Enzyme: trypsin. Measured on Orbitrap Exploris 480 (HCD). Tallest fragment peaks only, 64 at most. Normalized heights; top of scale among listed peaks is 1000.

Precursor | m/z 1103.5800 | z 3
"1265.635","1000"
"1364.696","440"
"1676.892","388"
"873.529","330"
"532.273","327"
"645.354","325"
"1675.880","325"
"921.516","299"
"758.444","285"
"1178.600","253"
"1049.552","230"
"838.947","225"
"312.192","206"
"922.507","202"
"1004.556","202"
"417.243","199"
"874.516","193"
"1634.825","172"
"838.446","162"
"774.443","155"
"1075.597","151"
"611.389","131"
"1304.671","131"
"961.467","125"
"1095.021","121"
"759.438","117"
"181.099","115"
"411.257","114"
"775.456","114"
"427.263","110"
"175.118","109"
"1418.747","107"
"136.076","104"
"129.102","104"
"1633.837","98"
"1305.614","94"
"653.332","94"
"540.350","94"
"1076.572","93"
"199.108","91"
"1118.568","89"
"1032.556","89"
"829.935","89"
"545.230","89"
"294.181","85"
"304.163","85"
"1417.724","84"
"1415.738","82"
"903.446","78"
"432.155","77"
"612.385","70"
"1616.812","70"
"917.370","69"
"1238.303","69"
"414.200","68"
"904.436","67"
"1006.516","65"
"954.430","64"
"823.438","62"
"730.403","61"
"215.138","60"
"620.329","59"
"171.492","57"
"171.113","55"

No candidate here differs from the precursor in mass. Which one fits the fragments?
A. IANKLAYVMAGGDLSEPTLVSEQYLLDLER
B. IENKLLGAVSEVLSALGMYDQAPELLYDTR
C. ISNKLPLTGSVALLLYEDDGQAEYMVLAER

Answer: A
Count of matched b and y ions: 23 for A, 2 for B and 3 for C.

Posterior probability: 99%
Explained peaks:
1265.635 → y10
1364.696 → y11
1676.892 → y14 M+1
873.529 → b8
532.273 → y4
645.354 → y5
1675.880 → y14
921.516 → y7
758.444 → y6
1178.600 → y9
1049.552 → y8
838.947 → y14 2+ M+1
312.192 → int PTL
1004.556 → b9
417.243 → y3
838.446 → y14 2+
774.443 → b7
1075.597 → b10
611.389 → b6
1304.671 → b13
411.257 → int PTLV
427.263 → b4
175.118 → y1
136.076 → Y immonium
1633.837 → b16
540.350 → b5
199.108 → int PT
1032.556 → y8-NH3
829.935 → y14-NH3 2+
294.181 → int PTL-H2O
304.163 → y2
1417.724 → b14
1616.812 → b16-NH3
730.403 → y12-H2O 2+
215.138 → int TL
171.113 → int PT-CO